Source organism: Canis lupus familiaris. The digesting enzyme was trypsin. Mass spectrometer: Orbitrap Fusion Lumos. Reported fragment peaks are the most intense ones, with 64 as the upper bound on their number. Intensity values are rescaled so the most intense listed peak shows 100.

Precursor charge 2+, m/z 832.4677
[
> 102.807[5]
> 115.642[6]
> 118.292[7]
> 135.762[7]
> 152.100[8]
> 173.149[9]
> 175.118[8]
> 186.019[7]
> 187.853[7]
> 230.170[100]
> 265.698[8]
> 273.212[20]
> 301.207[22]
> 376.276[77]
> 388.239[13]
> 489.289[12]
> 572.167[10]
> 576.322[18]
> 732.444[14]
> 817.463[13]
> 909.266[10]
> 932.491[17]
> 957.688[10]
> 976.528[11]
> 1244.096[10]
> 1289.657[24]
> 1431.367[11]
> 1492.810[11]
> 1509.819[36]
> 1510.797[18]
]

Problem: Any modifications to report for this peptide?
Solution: Yes, the peptide carries a TMT 6/10/11-plex tag on the N-terminus and a TMT 6/10/11-plex tag on K11.

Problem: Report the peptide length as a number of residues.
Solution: Number of residues: 11.

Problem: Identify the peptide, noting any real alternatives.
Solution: {"(tmt)-ASTSLQDQLDK(tmt)": "very strong, 99%"}

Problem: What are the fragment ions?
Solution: 230.170 = tag ion | 273.212 = a1 | 301.207 = b1 | 376.276 = y1 | 388.239 = b2 | 489.289 = b3 | 576.322 = b4 | 732.444 = y4 | 817.463 = b6 | 932.491 = b7

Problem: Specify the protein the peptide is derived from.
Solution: Double-stranded RNA-binding protein Staufen homolog 2 (STAU2, A0A8I3QGM8), residues 666 to 676.